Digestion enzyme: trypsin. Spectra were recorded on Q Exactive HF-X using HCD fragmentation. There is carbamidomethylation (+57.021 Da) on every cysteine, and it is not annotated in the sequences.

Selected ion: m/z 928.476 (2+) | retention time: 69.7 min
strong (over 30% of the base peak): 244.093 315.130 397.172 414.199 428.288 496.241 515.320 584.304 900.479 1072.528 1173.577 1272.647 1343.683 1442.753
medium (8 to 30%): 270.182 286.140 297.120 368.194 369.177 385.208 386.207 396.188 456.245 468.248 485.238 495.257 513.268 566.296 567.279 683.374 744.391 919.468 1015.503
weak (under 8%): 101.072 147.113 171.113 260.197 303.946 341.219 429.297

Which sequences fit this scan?
QDAVVAVTGDGVNDSPALK
Probability correct: 99%

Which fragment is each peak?
101.072,a1
147.113,y1
171.113,AV internal
244.093,b2
260.197,y2
270.182,AVV internal
286.140,DAV internal
297.120,b3-18
315.130,b3
341.219,AVVA internal
385.208,DAVV internal
386.207,a4
396.188,b4-18
397.172,b4-17
414.199,b4
428.288,y4
495.257,b5-18
496.241,b5-17
513.268,b5
515.320,y5
566.296,b6-18
567.279,b6-17
584.304,b6
683.374,b7
744.391,y7
900.479,y9
919.468,parent-18(2+)
1015.503,y10
1072.528,y11
1173.577,y12
1272.647,y13
1343.683,y14
1442.753,y15

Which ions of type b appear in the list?
b2, b3, b4, b5, b6 and b7.